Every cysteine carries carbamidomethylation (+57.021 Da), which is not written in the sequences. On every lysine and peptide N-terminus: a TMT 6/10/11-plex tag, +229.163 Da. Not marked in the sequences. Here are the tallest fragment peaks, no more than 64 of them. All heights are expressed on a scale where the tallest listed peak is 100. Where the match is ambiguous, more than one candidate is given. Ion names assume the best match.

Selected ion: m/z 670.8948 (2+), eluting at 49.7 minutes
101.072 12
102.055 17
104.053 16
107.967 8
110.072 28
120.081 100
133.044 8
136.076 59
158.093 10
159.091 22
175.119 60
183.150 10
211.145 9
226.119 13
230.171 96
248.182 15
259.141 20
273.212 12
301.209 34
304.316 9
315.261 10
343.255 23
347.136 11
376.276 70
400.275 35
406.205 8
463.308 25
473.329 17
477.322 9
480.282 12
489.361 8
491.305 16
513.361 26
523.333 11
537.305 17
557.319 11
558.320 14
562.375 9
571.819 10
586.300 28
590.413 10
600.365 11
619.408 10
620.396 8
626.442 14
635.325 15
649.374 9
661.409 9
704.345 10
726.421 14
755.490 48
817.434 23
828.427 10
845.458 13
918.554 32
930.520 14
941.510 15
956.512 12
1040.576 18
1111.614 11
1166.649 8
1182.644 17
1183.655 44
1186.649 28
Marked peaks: 175.119 y1, 586.300 y4, 828.427 y6, 941.510 y7, 1040.576 y8, 301.209 b1, 400.275 b2, 513.361 b3, 626.442 b4, 755.490 b5, 918.554 b6, 158.093 y1-17, 259.141 y2-17, 406.205 y3-17, 273.212 a1, 102.055 E immonium, 120.081 F immonium, 136.076 Y immonium, 230.171 intact tag
Suggested sequence: AVILEYFTR
Estimated confidence: secure
Also possible: -
Modifications: only the fixed ones
Formula: C61[13C]4H102N13[15N]O16
Share of listed intensity explained: 48%
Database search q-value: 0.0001
Protein's organism: Rattus norvegicus
Precursor neutral mass: 1339.775 Da
Residues whose order the peaks leave open: F7-T8

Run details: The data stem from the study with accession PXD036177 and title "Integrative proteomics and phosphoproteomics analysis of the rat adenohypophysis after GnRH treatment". The sample originates from Rattus norvegicus. The protease here was trypsin. Fragmentation: HCD; instrument: Q Exactive HF.